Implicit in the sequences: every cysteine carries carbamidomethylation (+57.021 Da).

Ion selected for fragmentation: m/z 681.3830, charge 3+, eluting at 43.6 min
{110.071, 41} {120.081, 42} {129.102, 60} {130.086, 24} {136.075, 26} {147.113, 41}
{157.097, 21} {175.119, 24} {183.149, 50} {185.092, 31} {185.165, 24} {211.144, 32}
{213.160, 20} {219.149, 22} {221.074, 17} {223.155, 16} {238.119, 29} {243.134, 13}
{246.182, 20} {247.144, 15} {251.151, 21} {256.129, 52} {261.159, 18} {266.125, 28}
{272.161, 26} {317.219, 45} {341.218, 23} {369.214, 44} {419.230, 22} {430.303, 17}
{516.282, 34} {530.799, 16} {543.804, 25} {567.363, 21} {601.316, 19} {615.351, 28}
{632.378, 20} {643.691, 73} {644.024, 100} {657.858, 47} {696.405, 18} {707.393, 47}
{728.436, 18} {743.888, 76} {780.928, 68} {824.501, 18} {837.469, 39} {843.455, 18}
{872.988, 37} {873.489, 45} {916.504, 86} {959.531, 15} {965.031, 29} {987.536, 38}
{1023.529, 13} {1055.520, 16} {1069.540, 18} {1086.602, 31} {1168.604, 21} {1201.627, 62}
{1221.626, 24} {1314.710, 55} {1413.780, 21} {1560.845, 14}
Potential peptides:
- LPSALFVIDVM[Dioxidation]KEHIAVK (highly likely, 90%)
Calculated mass: 2041.1282 Da | Precursor error: -0.5 ppm | Intensity explained: 83% | Protein: Small ribosomal subunit protein uS2 (rpsB, A0A2G9IGJ8) | Location: 157-174 | Species: Prevotella intermedia | Stretches of unproven order: none
Identified fragments: 110.071: Imm-H | 120.081: Imm-F | 129.102: y1-H2O | 130.086: y1-NH3 | 147.113: y1 | 157.097: PS-CO internal | 183.149: a2 | 185.092: PS internal | 185.165: VI-CO internal | 211.144: b2 | 213.160: VI internal | 219.149: FV-CO internal | 223.155: HI-CO internal | 238.119: PSA-H2O internal | 246.182: y2 | 247.144: FV internal | 251.151: HI internal | 256.129: PSA internal | 261.159: LF internal | 272.161: SAL internal | 317.219: y3 | 341.218: a4 | 369.214: b4 | 419.230: SALF internal | 430.303: y4 | 516.282: PSALF internal | 543.804: y9^2 | 567.363: y5 | 601.316: y10^2 | 615.351: PSALFV internal | 643.691: y17^3 | 644.024: y17^3 isotope | 657.858: y11^2 | 696.405: y6 | 707.393: y12^2 | 728.436: b7 | 780.928: y13^2 | 824.501: y7 | 837.469: y14^2 | 872.988: y15^2 | 873.489: y15^2 isotope | 916.504: y16^2 | 965.031: y17^2 | 987.536: y8 | 1086.602: y9 | 1201.627: y10 | 1314.710: y11 | 1413.780: y12 | 1560.845: y13

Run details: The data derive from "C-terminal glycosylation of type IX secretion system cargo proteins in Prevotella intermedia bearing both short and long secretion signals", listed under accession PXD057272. The material is from Prevotella intermedia ATCC 25611 = DSM 20706. Conditions of this sample: strain: ATCC 25611; medium: brain-heart infusion and tryptic soy broth with hemin, vitamin K and cysteine; time: 24 h growth. Protease: trypsin. Acquired on Orbitrap Fusion Lumos.